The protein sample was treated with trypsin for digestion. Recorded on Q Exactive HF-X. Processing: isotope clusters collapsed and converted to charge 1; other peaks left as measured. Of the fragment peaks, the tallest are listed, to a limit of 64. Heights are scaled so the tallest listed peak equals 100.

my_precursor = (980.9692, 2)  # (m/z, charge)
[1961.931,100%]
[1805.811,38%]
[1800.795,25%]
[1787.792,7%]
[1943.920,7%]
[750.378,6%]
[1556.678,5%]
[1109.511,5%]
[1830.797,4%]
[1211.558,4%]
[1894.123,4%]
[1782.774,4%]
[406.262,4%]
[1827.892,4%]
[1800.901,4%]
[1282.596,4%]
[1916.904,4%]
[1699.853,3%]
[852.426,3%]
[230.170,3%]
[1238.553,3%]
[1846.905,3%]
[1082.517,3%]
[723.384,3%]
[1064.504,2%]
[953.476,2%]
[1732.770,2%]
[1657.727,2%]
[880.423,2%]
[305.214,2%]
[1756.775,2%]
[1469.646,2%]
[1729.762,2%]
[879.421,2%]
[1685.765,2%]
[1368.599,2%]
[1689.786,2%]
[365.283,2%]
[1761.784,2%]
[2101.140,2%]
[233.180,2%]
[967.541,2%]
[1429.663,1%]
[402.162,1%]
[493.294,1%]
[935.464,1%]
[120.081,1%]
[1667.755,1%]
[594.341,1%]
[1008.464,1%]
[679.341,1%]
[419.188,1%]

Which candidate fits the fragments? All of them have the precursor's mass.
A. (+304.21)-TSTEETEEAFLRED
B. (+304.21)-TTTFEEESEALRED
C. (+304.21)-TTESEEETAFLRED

Answer: A, (+304.21)-TSTEETEEAFLRED.

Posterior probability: 99%
Fragment annotation:
120.081 Imm-F
305.214 intact tag
402.162 y3-NH3
406.262 b1
419.188 y3
493.294 b2
594.341 b3
679.341 y5
723.384 b4
750.378 y6
852.426 b5
879.421 y7
935.464 b6-H2O
953.476 b6
1008.464 y8
1064.504 b7-H2O
1082.517 b7
1109.511 y9
1211.558 b8
1238.553 y10
1282.596 b9
1429.663 b10
1827.892 b13